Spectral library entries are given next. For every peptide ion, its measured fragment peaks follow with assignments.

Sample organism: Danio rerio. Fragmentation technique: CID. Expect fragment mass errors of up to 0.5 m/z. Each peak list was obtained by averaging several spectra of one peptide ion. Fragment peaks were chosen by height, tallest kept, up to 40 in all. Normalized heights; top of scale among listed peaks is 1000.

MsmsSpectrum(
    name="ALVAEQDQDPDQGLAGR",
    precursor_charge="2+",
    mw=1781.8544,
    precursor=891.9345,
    moz=[416.2,473.6,474.4,601.2,687.6,714.8,726.8,727.4,741.4,750.6,795.4,813.4,814.4,822.6,838.4,845.4,855.4,856.2,858.4,872.4,873.4,881.8,883.0,883.4,883.8,928.6,929.4,954.6,970.6,971.6,1171.6,1172.8,1182.6,1183.6,1233.0,1293.8,1367.8,1481.8,1482.8,1551.8],
    h=[135,234,136,155,104,135,193,118,113,113,165,1000,333,112,177,186,104,122,137,127,106,190,140,225,180,268,107,108,620,258,117,121,158,124,120,121,137,147,141,142],
    ion=["y4","","","y6","","y13(2+)","","b7","","y14(2+)","y8-18","y8","y8 isotope","","b8-17","","b8","","","","","","","","precursor-17(2+)","y9","y9 isotope","","b9","b9 isotope","y11","","b11","b11 isotope","","","b13","y14-18","y14-18 isotope","b15"]
)
Confidence in the match: confident, 99%